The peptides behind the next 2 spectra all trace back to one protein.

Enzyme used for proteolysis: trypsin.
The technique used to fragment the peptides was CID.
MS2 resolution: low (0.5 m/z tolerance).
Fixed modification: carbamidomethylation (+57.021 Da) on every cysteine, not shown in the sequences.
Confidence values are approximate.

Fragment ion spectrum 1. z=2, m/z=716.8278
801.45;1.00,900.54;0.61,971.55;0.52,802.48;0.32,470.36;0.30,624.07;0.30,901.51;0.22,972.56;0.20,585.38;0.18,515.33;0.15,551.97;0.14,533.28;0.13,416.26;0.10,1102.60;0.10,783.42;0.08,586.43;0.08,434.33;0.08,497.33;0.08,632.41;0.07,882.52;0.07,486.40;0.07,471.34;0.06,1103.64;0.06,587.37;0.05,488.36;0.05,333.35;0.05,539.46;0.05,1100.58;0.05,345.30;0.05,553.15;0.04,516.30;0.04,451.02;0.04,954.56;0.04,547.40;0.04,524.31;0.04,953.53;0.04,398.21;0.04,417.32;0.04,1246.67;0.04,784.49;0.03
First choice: VSGSMAVTDDHSAR
ID confidence: 0.99
Other contenders: nothing close
Ion assignments: 801.45: y7, 900.54: y8, 971.55: y9, 802.48: y7 13C, 470.36: y4, 624.07: y12++, 901.51: y8 13C, 972.56: y9 13C, 585.38: y5, 515.33: b6-H2O, 551.97: y10++, 533.28: b6, 1102.60: y10, 783.42: y7-H2O, 586.43: y5 13C, 434.33: a5, 632.41: b7, 882.52: y8-H2O, 486.40: y9++, 471.34: y4 13C, 1103.64: y10 13C, 333.35: y3, 1100.58: b11, 451.02: y8++, 954.56: y9-NH3, 953.53: y9-H2O, 1246.67: y12

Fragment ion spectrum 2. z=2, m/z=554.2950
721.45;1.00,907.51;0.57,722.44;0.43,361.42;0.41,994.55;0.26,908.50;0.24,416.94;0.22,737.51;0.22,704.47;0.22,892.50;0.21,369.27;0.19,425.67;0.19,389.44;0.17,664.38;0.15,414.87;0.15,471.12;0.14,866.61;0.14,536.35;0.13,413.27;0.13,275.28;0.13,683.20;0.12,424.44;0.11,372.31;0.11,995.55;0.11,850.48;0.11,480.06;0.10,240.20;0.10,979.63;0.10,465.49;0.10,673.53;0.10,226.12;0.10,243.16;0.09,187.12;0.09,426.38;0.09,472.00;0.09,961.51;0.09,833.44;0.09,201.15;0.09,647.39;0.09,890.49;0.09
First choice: LSGEGQFNKK
ID confidence: 0.99
Other contenders: nothing close
Ion assignments: 721.45: y6, 907.51: y8, 722.44: y6 13C, 361.42: y6++, 994.55: y9, 908.50: y8 13C, 369.27: b4-H2O, 425.67: y7++, 389.44: y3, 664.38: y5, 536.35: y4, 275.28: y2, 372.31: y3-NH3, 995.55: y9 13C, 850.48: y7, 240.20: b3-H2O, 961.51: b9, 833.44: b8, 201.15: b2, 647.39: y5-NH3, 890.49: y8-NH3

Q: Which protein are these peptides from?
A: dTDP-4-amino-4,6-dideoxygalactose transaminase (B9G79_09730, A0A1Z3N8N5, Bdellovibrio bacteriovorus).

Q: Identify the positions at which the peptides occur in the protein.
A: LSGEGQFNKK (27-36), VSGSMAVTDDHSAR (336-349).

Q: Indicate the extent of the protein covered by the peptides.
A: 24 of 378 amino acid residues (6%).